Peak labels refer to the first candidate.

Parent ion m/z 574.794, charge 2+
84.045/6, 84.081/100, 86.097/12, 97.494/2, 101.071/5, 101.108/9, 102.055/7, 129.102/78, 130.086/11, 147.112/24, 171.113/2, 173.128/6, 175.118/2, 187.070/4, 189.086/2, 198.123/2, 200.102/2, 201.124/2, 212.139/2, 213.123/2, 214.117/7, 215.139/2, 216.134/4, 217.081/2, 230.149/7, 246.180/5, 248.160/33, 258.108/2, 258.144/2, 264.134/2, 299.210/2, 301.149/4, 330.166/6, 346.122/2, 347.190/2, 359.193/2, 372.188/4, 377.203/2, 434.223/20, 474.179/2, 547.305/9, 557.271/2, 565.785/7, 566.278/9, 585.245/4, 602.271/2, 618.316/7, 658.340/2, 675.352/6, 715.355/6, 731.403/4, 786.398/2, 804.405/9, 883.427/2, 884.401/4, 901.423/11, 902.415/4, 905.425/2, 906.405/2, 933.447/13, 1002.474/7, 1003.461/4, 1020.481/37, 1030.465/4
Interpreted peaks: 84.045 [imm. E-H2O]; 84.081 [imm. K-NH3]; 86.097 [imm. L/I]; 101.071 [imm. Q]; 101.108 [a1]; 102.055 [imm. E]; 129.102 [y1-H2O]; 130.086 [y1-NH3]; 147.112 [y1]; 171.113 [int(IG)]; 187.070 [int(GE)]; 189.086 [int(SE-CO)]; 198.123 [b2-H2O]; 216.134 [b2]; 217.081 [int(SE)]; 230.149 [y2-H2O]; 248.160 [y2]; 258.108 [int(EQ)]; 346.122 [int(SEE)]; 359.193 [y3-H2O]; 377.203 [y3]; 434.223 [y4]; 474.179 [int(SEEQ)]; 547.305 [y5]; 565.785 [parent-H2O 2+]; 566.278 [parent-NH3 2+]; 585.245 [b5-NH3]; 602.271 [b5]; 658.340 [y6-NH3]; 715.355 [b6]; 786.398 [y7-H2O]; 804.405 [y7]; 884.401 [b8-NH3]; 901.423 [b8]; 933.447 [y8]; 1002.474 [b9]; 1003.461 [y9-NH3]; 1020.481 [y9]
Suggested sequence: KSEEQIGETK (99%)
Formula: C47H81N13O20 | Matched intensity: 84% | Stretches of unproven order: E4-Q5

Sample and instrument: Species listed for the study: Macaca mulatta and Rattus norvegicus. Experimental condition: material: dorsolateral prefrontal cortex; time: 19.5 years of age; age group: aged, low tau phosphorylation; extract: heat-stable fraction, total lysate (unenriched). The protein sample was treated with trypsin for digestion. Data were collected on Q Exactive.